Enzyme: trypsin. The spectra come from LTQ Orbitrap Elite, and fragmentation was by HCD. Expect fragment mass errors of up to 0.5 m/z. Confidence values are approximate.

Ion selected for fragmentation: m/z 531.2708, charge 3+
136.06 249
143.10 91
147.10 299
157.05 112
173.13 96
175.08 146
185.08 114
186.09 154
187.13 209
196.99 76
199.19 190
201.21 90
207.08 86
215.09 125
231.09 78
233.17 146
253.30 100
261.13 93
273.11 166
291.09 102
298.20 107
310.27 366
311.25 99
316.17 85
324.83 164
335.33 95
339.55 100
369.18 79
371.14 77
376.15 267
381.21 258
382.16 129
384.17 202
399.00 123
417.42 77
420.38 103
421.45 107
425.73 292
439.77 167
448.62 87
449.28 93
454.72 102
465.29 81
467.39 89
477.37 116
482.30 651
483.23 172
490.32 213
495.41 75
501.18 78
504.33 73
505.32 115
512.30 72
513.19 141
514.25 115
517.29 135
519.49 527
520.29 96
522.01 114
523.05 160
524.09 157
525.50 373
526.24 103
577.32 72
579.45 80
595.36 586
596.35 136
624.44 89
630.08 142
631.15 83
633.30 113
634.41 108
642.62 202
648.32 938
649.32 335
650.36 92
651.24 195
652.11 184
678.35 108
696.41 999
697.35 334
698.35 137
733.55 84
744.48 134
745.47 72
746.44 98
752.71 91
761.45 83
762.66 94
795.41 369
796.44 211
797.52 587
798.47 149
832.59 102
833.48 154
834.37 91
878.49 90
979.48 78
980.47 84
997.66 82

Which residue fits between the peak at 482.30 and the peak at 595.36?
Gap: 113.06 | Match: leucine or isoleucine (L/I) | Residue mass: 113.08

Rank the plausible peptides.
1) SGKPYDFTTLTAYK, 99%

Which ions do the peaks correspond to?
imm(Y) 136.06, y1+ 147.10, b3+ 273.11, y2+ 310.27, b6++ 324.83, y3+ 381.21, y4-NH3+ 465.29, y4+ 482.30, y4+ M+1 483.23, a5+ 505.32, prec-H2O+++ 525.50, y5-H2O+ 577.32, y5+ 595.36, y5+ M+1 596.35, b6+ 648.32, b6+ M+1 649.32, y6+ 696.41, y6+ M+1 697.35, b7+ 795.41, b7+ M+1 796.44, y7+ 797.52, y7+ M+1 798.47, b9-H2O+ 979.48

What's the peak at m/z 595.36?
m/z 595.36 = y5+; the last 5 residues (LTAYK), charge 1+.